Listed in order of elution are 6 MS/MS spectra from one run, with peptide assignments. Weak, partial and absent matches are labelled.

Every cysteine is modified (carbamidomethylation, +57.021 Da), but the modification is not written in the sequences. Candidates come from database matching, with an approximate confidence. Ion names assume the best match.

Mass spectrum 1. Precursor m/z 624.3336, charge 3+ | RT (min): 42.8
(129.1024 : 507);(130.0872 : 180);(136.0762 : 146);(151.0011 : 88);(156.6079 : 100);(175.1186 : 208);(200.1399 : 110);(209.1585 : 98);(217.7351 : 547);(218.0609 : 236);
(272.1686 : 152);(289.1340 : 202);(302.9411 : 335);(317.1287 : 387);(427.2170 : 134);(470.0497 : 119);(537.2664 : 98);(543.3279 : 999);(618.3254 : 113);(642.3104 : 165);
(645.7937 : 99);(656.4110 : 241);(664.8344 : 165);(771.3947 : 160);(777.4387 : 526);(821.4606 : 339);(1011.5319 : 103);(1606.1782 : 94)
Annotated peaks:
175.12: y1
218.06: b2
272.17: y5^2
289.13: a3
317.13: b3
543.33: y5
618.33: prec-NH3^3
642.31: internal PKSEAE
656.41: y6
777.44: y14^2
Candidates: {"CGVPKSEAEQKLPLGTR selected as M+1": "90%"}
Protein's organism: Homo sapiens; Measured neutral mass: 1869.979 Da (M+1 peak)

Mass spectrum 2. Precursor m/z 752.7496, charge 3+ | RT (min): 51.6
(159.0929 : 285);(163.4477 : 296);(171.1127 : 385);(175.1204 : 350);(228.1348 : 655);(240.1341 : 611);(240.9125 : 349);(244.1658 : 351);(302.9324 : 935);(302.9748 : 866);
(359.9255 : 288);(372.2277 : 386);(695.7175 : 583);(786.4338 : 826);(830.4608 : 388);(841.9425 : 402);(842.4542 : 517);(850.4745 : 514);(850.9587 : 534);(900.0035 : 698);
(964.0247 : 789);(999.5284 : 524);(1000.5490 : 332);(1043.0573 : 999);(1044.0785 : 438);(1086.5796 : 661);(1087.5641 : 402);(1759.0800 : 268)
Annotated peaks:
171.11: b2
175.12: y1
228.13: internal VQ
240.13: b3-H2O
786.43: y15^2
841.94: y16-NH3^2
850.47: y16^2
900.00: b19^2
964.02: y19^2
999.53: y20^2
1043.06: y21^2
1086.58: y10
Candidates: {"GISAGAVQTAGKKGPQSLFNAPR selected as M+1": "90%"}
Protein's organism: Homo sapiens; Measured neutral mass: 2255.227 Da (M+1 peak)

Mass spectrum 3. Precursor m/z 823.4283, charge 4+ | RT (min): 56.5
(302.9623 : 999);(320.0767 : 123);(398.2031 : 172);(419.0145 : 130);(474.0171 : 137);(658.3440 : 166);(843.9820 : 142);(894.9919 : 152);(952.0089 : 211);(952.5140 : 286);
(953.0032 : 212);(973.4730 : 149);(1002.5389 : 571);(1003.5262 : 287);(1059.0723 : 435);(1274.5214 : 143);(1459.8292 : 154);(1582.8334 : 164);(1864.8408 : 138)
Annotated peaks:
398.20: internal PATQ
843.98: y16^2
952.01: y18^2
952.51: y18^2 13C
1002.54: y19^2
1059.07: y20^2
1459.83: y14
Candidates: {"EAPATQASSTTQLTDTQVLAAENKSLAADTKK selected as M+1": "60%", "anything else": "40%"}
Measured neutral mass: 3289.684 Da (M+1 peak)

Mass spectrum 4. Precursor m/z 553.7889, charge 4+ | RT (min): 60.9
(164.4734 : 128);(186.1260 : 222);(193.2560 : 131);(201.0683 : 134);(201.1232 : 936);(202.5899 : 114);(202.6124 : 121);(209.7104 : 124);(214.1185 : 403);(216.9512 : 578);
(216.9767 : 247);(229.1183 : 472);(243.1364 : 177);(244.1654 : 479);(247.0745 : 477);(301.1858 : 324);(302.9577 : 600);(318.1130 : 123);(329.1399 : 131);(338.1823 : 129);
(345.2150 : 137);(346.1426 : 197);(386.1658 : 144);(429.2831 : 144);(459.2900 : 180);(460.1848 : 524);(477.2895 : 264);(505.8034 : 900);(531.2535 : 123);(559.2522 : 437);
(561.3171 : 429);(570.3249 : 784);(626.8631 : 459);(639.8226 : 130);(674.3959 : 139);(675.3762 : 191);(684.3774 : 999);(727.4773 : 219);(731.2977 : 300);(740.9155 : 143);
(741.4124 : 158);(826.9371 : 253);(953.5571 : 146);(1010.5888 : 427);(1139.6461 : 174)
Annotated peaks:
201.12: internal DI-CO
214.12: internal VN
229.12: internal DI
244.17: y2
247.07: b2
301.19: y3
346.14: b3
386.17: internal NVGD
429.28: y4
460.18: b4
477.29: y9^2
505.80: y10^2
531.25: a5
559.25: b5
561.32: y11-H2O^2
570.32: y11^2
626.86: y12^2
675.38: y13-H2O^2
684.38: y13^2
727.48: y7
731.30: b7
740.92: y14^2
741.41: y14^2 13C
826.94: y16^2
1010.59: y10
1139.65: y11
Candidates: {"MDVNVGDIDIEGPEGKLKGPK selected as M+1": "99%"}
Protein's organism: Homo sapiens; Measured neutral mass: 2211.126 Da (M+1 peak)

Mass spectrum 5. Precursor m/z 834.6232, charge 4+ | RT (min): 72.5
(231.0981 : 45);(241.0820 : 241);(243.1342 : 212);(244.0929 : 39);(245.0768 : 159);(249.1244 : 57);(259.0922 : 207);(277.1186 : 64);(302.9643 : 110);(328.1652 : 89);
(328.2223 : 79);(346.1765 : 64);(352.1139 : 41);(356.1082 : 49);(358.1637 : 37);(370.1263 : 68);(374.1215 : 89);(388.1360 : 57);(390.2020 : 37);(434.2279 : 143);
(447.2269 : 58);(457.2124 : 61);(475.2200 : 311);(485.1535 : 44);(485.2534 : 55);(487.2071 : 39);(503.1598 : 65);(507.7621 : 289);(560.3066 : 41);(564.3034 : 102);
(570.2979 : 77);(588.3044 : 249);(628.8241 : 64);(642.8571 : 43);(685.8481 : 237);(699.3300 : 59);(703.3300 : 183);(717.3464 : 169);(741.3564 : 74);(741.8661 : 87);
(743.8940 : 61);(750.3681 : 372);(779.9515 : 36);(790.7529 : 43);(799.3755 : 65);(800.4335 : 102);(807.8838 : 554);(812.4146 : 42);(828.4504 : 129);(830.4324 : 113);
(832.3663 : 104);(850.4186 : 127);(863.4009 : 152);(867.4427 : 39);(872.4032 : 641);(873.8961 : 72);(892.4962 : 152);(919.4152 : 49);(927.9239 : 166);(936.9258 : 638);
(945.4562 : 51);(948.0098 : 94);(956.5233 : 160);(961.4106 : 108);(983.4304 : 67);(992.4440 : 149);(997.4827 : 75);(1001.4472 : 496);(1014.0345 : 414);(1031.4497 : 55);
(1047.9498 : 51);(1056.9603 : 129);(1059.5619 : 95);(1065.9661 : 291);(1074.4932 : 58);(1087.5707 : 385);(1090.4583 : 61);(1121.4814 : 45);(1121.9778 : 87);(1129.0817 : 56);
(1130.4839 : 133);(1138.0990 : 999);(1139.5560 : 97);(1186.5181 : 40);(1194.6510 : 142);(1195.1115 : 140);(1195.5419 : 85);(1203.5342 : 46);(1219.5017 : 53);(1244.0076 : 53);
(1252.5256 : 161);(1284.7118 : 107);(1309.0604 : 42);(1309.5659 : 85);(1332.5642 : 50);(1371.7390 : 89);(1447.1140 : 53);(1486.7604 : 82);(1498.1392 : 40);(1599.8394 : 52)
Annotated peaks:
231.10: internal EE-CO
241.08: internal EE-H2O
243.13: b2
244.09: internal EN
245.08: internal DE
249.12: internal TF
259.09: internal EE
277.12: internal FE
328.17: internal PTF-H2O
346.18: internal PTF
356.11: internal DEE-H2O
358.16: internal EID
370.13: internal EEE-H2O
374.12: internal DEE
388.14: internal EEE
390.20: internal FEI
434.23: y6^2
475.22: internal EPTF
485.25: y3
487.21: internal EIDE
503.16: internal DEEE
507.76: y7^2
560.31: a5
564.30: y8^2
570.30: b5-H2O
588.30: b5
628.82: y9^2
685.85: y10^2
699.33: b6-H2O
703.33: internal PTFEID
717.35: b6
741.36: y11-H2O^2
750.37: y11^2
799.38: y12-NH3^2
807.88: y12^2
812.41: b7-H2O
830.43: b7
850.42: y6-NH3
863.40: y13-H2O^2
867.44: y6
872.40: y13^2
927.92: y14-H2O^2
936.93: y14^2
945.46: b8
992.44: y15-H2O^2
997.48: y7-NH3
1001.45: y15^2
1056.96: y16-H2O^2
1065.97: y16^2
1074.49: b9
1121.48: y17-H2O^2
1121.98: y17-NH3^2
1130.48: y17^2
1203.53: b10
1244.01: y19-NH3^2
1252.53: y19^2
1309.06: y20^2
1309.57: y20^2 13C
1447.11: y22^2
1498.14: b24-NH3^2
Candidates: {"LEPTFEIDEEEEEEDENELFPREYFR selected as M+2": "99%"}
Protein's organism: Homo sapiens; Measured neutral mass: 3334.464 Da (M+2 peak)

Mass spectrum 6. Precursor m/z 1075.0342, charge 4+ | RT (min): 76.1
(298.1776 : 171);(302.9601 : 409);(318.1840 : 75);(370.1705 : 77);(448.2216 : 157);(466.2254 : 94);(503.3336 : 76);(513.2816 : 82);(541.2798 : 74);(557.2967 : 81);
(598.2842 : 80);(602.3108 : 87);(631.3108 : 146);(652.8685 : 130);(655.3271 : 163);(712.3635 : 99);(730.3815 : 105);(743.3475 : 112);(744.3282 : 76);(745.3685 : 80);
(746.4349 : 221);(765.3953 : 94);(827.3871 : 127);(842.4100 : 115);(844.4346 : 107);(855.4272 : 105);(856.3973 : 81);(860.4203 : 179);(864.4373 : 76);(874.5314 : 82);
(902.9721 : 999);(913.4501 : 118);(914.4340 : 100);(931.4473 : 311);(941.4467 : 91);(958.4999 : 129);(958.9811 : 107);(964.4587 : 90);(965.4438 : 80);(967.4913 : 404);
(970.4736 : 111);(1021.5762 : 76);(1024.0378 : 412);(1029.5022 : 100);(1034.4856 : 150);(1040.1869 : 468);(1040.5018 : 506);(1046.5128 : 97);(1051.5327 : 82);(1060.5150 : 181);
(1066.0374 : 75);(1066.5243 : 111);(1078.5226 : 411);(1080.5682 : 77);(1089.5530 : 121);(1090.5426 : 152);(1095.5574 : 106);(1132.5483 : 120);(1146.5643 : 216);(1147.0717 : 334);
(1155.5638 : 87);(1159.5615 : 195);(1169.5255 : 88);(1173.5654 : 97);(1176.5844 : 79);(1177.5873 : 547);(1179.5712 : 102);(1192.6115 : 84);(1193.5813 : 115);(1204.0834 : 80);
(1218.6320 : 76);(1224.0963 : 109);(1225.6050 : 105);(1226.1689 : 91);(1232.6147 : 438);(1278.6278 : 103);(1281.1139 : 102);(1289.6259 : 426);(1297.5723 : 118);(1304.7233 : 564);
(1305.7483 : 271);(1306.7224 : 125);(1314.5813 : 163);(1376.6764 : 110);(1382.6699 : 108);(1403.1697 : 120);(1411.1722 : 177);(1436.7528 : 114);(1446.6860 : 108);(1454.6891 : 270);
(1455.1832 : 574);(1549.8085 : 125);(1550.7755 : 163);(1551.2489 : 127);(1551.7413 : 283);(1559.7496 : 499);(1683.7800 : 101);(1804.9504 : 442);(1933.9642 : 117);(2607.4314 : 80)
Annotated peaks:
298.18: internal PIS
318.18: internal VAF
370.17: internal PSAN
448.22: b4
503.33: y4
541.28: internal PISGW
602.31: y15^3
631.31: internal PDTVAF
652.87: y10^2
743.35: b7-H2O
744.33: b7-NH3
746.43: y6
842.41: b8-H2O
860.42: b8
874.53: y7
902.97: y15^2
913.45: b9-H2O
914.43: b9-NH3
931.45: b9
958.50: y16-H2O^2
958.98: y16-NH3^2
967.49: y16^2
1021.58: y8
1024.04: y17^2
1040.19: y27^3
1060.52: b10-H2O
1078.52: b10
1080.57: y18-H2O^2
1089.55: y18^2
1146.56: y19^2
1147.07: y19^2 13C
1159.56: b11-H2O
1177.59: b11
1204.08: y20^2
1224.10: y21-NH3^2
1232.61: y21^2
1281.11: y22-NH3^2
1289.63: y22^2
1304.72: y10
1382.67: y23^2
1411.17: y24^2
1454.69: y25^2
1455.18: y25^2 13C
1549.81: y12
1550.78: y27-H2O^2
1551.25: y27-NH3^2
1551.74: y27-NH3^2 13C
1559.75: y27^2
1804.95: y15
1933.96: y16
Candidates: {"IGYNPDTVAFVPISGWNGDNMLEPSANMPWFKGWKVTR selected as M+2": "90%"}
Measured neutral mass: 4296.108 Da (M+2 peak)

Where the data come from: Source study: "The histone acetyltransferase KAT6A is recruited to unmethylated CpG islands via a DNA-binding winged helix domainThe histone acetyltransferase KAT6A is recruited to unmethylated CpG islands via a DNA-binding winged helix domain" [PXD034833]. Sample organism: Homo sapiens. Affinity purification–mass spectrometry to identify interaction partners of the histone acetyltransferase KAT6A. FLAG-HA-tagged wild-type KAT6A, a winged helix WH1 KQ-AA DNA-binding mutant and a FLAG-HA-GFP control were stably expressed in HEK293 cells and immunoprecipitated, in biological triplicates. Conditions of this sample: strain: HEK293; material: cells; extract: FLAG immunoprecipitation. Enzyme used for proteolysis: trypsin. Mass spectrometer: Q Exactive HF. Fragmentation method: HCD.